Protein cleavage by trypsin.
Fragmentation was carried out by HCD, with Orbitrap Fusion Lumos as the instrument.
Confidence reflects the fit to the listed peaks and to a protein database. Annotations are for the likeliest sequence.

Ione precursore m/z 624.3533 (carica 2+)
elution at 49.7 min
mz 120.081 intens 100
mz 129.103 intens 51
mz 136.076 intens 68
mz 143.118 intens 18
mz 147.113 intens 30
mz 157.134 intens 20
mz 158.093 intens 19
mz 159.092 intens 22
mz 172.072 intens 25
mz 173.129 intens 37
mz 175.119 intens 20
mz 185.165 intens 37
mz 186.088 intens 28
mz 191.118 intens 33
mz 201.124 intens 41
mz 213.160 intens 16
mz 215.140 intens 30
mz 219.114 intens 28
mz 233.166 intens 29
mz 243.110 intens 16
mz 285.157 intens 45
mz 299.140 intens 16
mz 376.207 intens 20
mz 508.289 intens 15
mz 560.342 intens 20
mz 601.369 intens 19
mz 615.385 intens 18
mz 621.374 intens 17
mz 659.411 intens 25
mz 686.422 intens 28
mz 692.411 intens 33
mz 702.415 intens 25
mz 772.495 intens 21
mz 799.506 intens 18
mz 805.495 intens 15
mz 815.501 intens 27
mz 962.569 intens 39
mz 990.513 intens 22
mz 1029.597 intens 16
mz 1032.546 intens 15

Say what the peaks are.
Imm-F at 120.081; y1-H2O at 129.103; a2 at 191.118; y1 at 147.113; b2 at 219.114; y6 at 659.411; y7 at 772.495; y5 at 560.342; y9 at 1029.597

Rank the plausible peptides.
FAEQLVNLSVK
Probability: 0.99

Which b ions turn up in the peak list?
b2.

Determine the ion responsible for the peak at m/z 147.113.
It is y1 at m/z 147.113: the last residue (K), charge 1+.

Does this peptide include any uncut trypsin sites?
It has none.